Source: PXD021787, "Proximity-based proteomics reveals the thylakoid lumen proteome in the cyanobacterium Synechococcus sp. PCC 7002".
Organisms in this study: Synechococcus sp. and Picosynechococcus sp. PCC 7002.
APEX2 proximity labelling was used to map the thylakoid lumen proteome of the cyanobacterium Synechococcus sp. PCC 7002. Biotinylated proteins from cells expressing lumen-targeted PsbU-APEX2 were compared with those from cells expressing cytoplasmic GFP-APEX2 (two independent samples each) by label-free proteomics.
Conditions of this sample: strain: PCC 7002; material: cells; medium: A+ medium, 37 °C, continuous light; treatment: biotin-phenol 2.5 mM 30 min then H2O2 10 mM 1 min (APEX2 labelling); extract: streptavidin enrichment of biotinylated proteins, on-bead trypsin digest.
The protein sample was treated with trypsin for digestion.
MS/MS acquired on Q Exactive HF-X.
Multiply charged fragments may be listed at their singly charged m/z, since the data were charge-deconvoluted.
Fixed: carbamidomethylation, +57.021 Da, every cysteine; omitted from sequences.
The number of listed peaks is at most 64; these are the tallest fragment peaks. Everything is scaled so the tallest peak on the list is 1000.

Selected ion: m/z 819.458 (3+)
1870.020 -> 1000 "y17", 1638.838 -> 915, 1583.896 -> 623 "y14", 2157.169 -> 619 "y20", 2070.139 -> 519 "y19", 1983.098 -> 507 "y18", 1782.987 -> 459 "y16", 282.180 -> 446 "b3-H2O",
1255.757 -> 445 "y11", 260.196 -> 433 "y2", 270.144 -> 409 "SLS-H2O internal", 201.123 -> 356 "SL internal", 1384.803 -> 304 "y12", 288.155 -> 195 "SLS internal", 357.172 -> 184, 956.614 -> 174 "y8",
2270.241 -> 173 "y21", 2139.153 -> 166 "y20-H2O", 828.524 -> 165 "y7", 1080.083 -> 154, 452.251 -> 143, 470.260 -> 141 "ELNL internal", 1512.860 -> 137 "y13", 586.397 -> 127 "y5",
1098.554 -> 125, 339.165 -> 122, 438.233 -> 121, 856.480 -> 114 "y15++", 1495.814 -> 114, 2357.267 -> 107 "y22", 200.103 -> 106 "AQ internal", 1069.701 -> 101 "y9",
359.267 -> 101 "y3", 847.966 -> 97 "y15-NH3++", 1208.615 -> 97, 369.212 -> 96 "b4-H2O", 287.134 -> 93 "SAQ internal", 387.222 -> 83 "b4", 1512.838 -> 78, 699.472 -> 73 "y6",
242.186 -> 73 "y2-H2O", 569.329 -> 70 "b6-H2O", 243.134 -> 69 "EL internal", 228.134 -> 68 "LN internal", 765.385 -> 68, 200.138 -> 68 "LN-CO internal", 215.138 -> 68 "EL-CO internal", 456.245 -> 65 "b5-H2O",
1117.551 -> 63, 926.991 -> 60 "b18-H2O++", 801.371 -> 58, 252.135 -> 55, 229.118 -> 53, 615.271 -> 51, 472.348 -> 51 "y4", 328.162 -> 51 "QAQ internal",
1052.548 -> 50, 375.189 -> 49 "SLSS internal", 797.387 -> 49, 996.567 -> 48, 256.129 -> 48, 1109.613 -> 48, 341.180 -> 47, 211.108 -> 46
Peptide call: VSLSSLSAQAQEGELKELNLVLK - 0.99
Modified residues: none
Backbone bonds with an ion: 20 of 22
Protein: Translation initiation factor IF-2 (infB, B1XI09)
Location: 758-780
Order not fixed by the main ion series: G13-E14, L22-K23